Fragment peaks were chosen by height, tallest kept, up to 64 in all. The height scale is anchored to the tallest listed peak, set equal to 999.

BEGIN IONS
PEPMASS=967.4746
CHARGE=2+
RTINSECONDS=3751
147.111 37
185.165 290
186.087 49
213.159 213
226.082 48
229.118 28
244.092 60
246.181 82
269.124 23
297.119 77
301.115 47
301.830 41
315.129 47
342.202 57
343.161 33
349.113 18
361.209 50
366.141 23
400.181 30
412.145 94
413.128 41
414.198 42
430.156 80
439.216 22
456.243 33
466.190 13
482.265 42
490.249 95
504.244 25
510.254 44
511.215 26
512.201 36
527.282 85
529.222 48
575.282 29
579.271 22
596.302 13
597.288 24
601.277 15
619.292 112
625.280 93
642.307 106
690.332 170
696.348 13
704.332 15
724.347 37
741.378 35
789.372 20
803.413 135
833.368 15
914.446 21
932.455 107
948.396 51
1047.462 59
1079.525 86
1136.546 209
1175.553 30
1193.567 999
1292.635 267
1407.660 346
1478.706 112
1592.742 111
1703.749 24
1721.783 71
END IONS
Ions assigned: 147.111 y1 +K, 246.181 y2 +V, 361.209 y3 +D, 490.249 y4 +E, 619.292 y5 +E, 690.332 y6 +A, 803.413 y7 +L, 932.455 y8 +E, 1079.525 y9 +F, 1136.546 y10 +G, 1193.567 y11 +G, 597.288 y11++, 1292.635 y12 +V, 1407.660 y13 +D, 704.332 y13++, 1478.706 y14 +A, 1592.742 y15 +N, 1721.783 y16 +E, 213.159 b2 +LV, 342.202 b3 +E, 456.243 b4 +N, 527.282 b5 +A, 642.307 b6 +D, 741.378 b7 +V, 601.277 y5-H2O, 914.446 y8-H2O, 1175.553 y11-H2O, 439.216 b4-NH3, 510.254 b5-NH3, 625.280 b6-NH3, 724.347 b7-NH3, 185.165 a2, 186.087 internal-NA, 226.082 internal-EN-H2O, 229.118 internal-VE, 244.092 internal-EN, 297.119 internal-ENA-H2O, 301.115 internal-NAD, 315.129 internal-ENA, 343.161 internal-VEN, 400.181 internal-NADV, 414.198 internal-VENA, 430.156 internal-ENAD
Proposed peptides:
#1 LVENADVGGFELAEEDVK: 99%
Bonds covered: 16 of 17
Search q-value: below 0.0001
From protein: NADP-dependent oxidoreductase domain-containing protein (SMACR_03933, A0A8S9A1G3)
Observed mass: 1932.935 Da
Order taken from the database: L1-V2

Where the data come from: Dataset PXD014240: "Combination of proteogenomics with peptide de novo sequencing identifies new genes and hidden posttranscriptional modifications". The analysed material came from Sordaria macrospora. Sample details: strain: R19027 (wild type); genotype: wild type; genome: PRJNA391581; material: mycelium; time: 7 days; medium: BMM liquid medium; method: trypsin digestion, pH 8. The digesting enzyme was trypsin.